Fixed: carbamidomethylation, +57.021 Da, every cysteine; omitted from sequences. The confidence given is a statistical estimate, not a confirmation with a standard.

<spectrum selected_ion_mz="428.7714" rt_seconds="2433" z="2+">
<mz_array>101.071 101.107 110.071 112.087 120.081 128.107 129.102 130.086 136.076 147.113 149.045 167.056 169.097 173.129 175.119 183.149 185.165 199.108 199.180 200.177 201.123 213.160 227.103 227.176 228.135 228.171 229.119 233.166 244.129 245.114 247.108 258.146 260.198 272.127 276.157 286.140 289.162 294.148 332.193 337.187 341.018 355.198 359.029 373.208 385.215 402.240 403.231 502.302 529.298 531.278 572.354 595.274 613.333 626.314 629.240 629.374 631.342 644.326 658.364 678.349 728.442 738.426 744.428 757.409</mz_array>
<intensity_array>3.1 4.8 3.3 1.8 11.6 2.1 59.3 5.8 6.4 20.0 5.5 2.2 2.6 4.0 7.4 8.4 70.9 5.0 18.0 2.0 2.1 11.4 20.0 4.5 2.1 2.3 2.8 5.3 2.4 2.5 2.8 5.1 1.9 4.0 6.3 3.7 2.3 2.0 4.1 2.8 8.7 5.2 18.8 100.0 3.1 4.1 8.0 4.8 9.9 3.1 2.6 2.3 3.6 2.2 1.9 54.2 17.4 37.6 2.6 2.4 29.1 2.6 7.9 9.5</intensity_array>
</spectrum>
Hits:
- KVGGLLGGR: high, 99%
Formula: C37H69N13O10; Theoretical neutral mass: 855.5290 Da; Backbone bonds with an ion: 5 of 8; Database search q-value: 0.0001; Measured neutral mass: 855.528 Da; Residues the ladder does not order: G4-L6
Annotated peaks: {"101.107": "a1", "112.087": "imm(R-NH3)", "175.119": "y1", "200.177": "a2", "228.171": "b2", "289.162": "y3", "572.354": "y6", "629.374": "y7", "728.442": "y8"}

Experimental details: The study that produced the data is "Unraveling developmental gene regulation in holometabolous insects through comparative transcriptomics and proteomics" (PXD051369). Biological source: Bombyx mori. Conditions of this sample: material: whole animal; time: egg, freshly laid (white); stage: egg. Proteolytic enzyme: trypsin. MS instrument: Orbitrap Exploris 480 | fragmentation: HCD.